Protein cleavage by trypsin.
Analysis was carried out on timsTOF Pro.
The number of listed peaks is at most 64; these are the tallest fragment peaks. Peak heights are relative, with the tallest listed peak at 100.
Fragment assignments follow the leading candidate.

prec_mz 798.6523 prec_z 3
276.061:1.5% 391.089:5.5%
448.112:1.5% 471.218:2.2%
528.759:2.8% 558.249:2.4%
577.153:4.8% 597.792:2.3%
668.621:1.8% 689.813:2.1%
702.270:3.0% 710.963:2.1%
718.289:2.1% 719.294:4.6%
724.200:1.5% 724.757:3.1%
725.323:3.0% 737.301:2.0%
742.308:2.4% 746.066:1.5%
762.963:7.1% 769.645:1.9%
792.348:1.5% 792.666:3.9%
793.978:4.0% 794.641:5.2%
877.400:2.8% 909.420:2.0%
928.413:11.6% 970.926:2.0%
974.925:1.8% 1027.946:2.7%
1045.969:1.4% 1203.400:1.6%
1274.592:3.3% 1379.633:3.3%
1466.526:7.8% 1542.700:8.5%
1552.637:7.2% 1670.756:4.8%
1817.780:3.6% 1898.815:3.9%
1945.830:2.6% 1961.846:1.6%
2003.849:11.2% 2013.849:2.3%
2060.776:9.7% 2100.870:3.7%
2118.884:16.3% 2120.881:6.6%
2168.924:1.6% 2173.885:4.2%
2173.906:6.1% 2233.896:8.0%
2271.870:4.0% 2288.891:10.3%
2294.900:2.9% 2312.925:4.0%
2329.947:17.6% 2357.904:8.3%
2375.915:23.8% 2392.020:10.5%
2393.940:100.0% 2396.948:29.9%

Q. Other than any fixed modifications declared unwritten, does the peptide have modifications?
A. Yes. Modification entry: carbamidomethylation on C1, oxidation on M6 and carbamidomethylation on C15.

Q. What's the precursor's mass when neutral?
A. 2392.935 Da, which is the difference m/z − 1.00728 multiplied by 3.

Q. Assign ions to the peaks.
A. y(4) at 471.218, y(5) at 558.249, y(6) at 718.289, y(8) at 928.413, y(9)++ at 528.759, y(12) at 1379.633, y(13) at 1542.700, y(14) at 1670.756, y(15) at 1817.780, y(17) at 2003.849, y(17)+++ at 668.621, y(18) at 2118.884, y(19) at 2233.896, b(2) at 276.061, b(3) at 391.089, b(4) at 448.112, b(5) at 577.153, b(6) at 724.200, b(12) at 1466.526, b(17) at 2060.776, b(18) at 2173.885, b(19) at 2288.891, y(18)-H2O at 2100.870, b(12)-H2O++ at 724.757, b(19)-NH3 at 2271.870, precursor at 2393.940

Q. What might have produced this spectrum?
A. C(cam)DDGEM(ox)QYGEHKPIC(cam)SHLDS
Est. probability: 0.99